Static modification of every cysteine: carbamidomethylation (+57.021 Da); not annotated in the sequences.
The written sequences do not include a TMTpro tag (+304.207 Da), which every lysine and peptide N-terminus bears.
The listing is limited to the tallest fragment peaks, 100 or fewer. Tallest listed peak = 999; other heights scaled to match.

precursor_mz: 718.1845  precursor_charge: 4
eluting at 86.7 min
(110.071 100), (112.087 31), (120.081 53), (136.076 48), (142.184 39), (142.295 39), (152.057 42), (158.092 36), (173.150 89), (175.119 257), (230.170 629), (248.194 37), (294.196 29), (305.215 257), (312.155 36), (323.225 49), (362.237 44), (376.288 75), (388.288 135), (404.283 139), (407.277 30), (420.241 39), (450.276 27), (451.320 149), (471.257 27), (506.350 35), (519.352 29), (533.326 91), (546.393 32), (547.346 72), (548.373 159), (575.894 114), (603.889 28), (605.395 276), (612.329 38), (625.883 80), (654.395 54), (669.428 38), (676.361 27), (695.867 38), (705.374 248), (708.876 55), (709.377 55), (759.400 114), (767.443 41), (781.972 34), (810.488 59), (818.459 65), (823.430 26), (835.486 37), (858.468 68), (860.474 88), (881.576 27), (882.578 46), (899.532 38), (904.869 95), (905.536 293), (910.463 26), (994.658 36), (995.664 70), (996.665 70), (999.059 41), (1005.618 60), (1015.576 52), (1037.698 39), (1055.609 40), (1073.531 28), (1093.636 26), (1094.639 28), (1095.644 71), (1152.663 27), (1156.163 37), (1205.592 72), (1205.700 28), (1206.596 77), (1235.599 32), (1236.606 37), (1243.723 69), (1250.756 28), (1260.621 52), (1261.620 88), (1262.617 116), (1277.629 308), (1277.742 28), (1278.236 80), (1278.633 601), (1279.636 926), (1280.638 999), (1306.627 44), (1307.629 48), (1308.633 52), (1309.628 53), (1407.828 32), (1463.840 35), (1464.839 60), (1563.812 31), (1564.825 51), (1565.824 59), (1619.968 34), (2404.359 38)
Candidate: VEGDLKGPEADIKGPK, 99%
Modifications: only the fixed ones; Chemical formula: C104[13C]28H221N23[15N]8O37; Precursor error: +0.8 ppm; Share of listed intensity explained: 21%; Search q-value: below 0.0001; Protein's organism: Homo sapiens
What each peak is: 305.215 is cleaved tag | 376.288 is a1 | 404.283 is b1 | 451.320 is y1 | 519.352 is y4²⁺ | 533.326 is b2 | 548.373 is y2 | 575.894 is y5²⁺ | 605.395 is y3 | 625.883 is b6²⁺ | 654.395 is b7²⁺ | 705.374 is b4 | 767.443 is b9²⁺ | 781.972 is y9²⁺ | 810.488 is y10²⁺ | 818.459 is b5 | 860.474 is b11²⁺ | 1037.698 is y4 | 1250.756 is b6 | 1619.968 is y10
Likely interfering peptide: GYSFVTTAER, charge 2, m/z 717.88; its peaks: 175.119 is y1 | 612.329 is b3 | 676.361 is y6 | 759.400 is b4 | 823.430 is y7 | 858.468 is b5 | 910.463 is y8 | 1073.531 is y9

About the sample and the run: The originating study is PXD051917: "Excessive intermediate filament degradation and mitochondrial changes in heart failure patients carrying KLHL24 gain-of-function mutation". The specimen is from Homo sapiens. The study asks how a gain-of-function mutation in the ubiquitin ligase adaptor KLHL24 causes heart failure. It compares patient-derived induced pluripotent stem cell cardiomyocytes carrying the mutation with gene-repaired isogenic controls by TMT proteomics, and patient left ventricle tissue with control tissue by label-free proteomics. Cleaved with trypsin. The measurements used Orbitrap Exploris 480 as the mass spectrometer and HCD for fragmentation.